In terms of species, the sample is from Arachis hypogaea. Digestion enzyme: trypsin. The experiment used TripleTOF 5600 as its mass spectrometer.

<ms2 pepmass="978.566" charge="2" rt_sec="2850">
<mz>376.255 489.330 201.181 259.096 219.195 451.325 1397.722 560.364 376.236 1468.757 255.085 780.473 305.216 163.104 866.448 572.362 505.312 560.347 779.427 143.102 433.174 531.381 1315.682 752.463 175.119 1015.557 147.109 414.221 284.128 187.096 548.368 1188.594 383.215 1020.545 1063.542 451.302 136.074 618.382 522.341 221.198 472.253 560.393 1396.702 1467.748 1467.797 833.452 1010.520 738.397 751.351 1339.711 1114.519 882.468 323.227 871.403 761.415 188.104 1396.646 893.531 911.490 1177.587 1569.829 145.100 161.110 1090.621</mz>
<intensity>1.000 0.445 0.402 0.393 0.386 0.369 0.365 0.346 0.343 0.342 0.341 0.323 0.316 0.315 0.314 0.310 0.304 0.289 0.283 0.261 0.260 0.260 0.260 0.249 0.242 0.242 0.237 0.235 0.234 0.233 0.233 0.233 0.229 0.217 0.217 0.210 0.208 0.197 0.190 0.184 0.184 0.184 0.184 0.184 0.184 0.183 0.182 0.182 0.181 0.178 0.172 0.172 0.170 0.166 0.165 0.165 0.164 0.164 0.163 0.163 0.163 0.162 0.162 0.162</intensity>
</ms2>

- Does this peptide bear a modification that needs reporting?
  Yes, list an iTRAQ 8-plex tag on the N-terminus.

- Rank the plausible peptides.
  1. (+304.21)-ALAGYLFNTENALVR [99%]

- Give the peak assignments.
  - y(1), 175.119
- y(5), 572.362
- y(9), 1063.542
- y(11), 1339.711
- y(12), 1396.702
- y(13), 1467.748
- b(1), 376.255
- b(2), 489.330
- b(3), 560.364
- b(6), 893.531
- b(12), 1569.829
- immonium Y, 136.074

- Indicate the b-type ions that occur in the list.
  b1, b2, b3, b6 and b12.

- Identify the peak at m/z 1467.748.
  The ion at m/z 1467.748 is y(13), corresponding to the last 13 residues (AGYLFNTENALVR), charge 1+.